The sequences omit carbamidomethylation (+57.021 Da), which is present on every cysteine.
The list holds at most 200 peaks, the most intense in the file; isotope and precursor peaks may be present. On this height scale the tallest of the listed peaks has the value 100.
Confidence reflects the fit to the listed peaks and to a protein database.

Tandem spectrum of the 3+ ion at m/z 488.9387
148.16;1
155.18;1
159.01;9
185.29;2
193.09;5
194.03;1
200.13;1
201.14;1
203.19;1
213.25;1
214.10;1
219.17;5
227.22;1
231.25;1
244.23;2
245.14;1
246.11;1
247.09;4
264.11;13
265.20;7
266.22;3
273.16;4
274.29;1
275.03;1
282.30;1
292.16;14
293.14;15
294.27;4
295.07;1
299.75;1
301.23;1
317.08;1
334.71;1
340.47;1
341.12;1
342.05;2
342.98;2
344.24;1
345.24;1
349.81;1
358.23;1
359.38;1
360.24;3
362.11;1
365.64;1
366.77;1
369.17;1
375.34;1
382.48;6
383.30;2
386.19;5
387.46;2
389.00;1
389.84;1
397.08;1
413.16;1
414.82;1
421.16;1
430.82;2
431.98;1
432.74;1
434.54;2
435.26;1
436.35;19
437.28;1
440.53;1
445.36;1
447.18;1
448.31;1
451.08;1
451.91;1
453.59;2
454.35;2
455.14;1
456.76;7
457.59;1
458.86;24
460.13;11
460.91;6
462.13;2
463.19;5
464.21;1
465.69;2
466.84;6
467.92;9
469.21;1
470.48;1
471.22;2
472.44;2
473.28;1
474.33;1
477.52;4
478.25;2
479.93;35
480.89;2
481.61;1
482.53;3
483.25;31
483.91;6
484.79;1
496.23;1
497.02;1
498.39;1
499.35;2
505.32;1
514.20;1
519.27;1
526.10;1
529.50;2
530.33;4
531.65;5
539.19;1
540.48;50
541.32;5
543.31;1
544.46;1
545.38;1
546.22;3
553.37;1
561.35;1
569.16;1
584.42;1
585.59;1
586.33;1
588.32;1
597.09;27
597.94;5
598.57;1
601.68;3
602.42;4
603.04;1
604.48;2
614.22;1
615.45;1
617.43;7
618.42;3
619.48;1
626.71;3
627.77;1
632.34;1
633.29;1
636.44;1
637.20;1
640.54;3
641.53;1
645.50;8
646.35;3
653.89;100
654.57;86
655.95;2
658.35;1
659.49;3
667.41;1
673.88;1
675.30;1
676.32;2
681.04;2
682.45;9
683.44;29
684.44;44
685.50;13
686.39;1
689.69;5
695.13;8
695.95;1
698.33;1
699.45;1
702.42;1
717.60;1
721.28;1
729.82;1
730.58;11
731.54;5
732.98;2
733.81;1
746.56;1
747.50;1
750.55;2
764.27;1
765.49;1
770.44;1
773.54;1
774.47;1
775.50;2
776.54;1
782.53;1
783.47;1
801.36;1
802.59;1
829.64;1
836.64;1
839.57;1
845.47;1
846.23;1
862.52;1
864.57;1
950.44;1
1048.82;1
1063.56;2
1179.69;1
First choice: SANLCGVHGVIIPK
Assignment confidence: 0.99
PTMs: only the fixed ones | Monoisotopic mass: 1463.7919 Da | Matched intensity: 31% | Bond coverage: 5 of 13 | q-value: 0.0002 | Precursor neutral mass: 1463.794 Da
Peak annotations:
mz,ion
159.01,b2
273.16,b3
382.48,y7^2
386.19,b4
436.35,y12^3
460.13,y13^3 or y9^2
483.25,precursor-18^3
540.48,y10^2
546.22,b5
597.09,y11^2
653.89,y12^2

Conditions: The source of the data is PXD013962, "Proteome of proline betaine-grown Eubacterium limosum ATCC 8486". The sample was prepared from Eubacterium limosum. The sample: strain: ATCC 8486; material: cells; medium: defined medium with 50 mM proline betaine; treatment: growth substrate proline betaine. Protease: trypsin. MS used: Orbitrap Fusion. MS2 resolution: low (0.5 m/z tolerance).